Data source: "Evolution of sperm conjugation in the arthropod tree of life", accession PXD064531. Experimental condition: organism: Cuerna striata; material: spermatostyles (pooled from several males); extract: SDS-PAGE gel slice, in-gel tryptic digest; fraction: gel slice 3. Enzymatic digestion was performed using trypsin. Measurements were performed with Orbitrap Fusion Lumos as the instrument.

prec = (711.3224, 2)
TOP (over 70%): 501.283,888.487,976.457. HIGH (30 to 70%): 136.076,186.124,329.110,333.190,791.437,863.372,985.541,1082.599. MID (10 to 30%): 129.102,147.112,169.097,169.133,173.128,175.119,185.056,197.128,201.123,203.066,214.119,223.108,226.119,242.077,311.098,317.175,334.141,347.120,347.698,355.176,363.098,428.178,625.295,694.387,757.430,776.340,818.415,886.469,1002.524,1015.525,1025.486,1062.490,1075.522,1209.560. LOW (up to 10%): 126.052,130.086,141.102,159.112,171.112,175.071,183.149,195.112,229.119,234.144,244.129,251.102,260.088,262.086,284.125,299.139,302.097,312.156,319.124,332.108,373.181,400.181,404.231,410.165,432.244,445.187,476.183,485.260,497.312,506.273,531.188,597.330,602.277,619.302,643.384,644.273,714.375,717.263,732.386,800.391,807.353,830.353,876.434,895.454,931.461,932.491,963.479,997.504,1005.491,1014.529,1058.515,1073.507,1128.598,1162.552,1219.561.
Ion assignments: y(1) = 147.112, y(2) = 333.190, y(3) = 404.231, y(4) = 501.283, y(6) = 776.340, y(7) = 863.372, y(8) = 976.457, y(9) = 1075.522, y(10) = 1162.552, y(11) = 1219.561, b(2) = 203.066, b(3) = 260.088, b(4) = 347.120, y(1)-H2O = 129.102, y(1)-NH3 = 130.086, b(2)-H2O = 185.056, b(3)-H2O = 242.077, b(4)-H2O = 329.110, b(5)-H2O = 428.178, a(2) = 175.071, a(4) = 319.124, internal-GSV-H2O = 226.119, internal-GSV = 244.129, internal-DPA = 284.125, internal-PAW = 355.176, internal-SC(cam)D = 363.098, internal-LSC(cam)D = 476.183
Plausible peptides:
#1 DSGSVLSC(cam)DPAWK (confidence 0.99)
Formula: C60H92N16O22S
Precursor mass error: +0.7 ppm
Matched intensity: 38%
Cleavages seen: 10 of 12
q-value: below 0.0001
Measured neutral mass: 1420.630 Da
Order not fixed by the main ion series: D1-S2, C8-D9
Apparently also in the isolation window: NVFGESDELVADK (2+, m/z 711.84): b(2) = 214.119, y(4) = 432.244, y(8) = 876.434, y(10) = 1062.490, y(11) = 1209.560